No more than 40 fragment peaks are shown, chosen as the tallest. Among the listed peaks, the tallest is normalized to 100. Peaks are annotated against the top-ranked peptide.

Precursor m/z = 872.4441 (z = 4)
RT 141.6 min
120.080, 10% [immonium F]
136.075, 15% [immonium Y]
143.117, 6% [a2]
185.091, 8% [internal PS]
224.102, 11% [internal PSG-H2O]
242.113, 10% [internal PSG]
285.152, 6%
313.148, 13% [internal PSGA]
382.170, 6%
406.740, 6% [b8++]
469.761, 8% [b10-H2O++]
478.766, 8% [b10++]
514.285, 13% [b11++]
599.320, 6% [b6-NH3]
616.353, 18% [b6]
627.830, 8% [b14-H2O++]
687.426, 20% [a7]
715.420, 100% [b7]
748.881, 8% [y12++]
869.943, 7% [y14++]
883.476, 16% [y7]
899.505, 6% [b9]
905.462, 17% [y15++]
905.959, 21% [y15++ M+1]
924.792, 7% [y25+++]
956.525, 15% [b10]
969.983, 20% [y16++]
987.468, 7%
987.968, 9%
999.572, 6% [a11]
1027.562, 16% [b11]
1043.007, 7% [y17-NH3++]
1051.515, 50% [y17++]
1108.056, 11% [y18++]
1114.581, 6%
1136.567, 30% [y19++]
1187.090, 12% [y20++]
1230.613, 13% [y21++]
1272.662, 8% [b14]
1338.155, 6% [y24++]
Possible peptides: {"GLFRAAVPSGASTGIYEALELRDNDKTRYMGK": 0.90}
Molecular formula: C152H244N44O48S
Calculated mass: 3485.7725 Da
Intensity explained: 94%
Backbone bonds with an ion: 15 of 31
From protein: Alpha-enolase (ENO1, P06733)
Species: Homo sapiens
Observed mass: 3485.747 Da
Order taken from the database: G1-A6, L19-E20, L21-D25, K26-K32

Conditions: This one is from Homo sapiens. Q-Exactive Plus LC-MS/MS proteomics of cell lysate; S1-S4 are fractions or sample sets, with 'Neg' and 'Pos' probably denoting set labels. Protease used: trypsin. Dissociation method: HCD.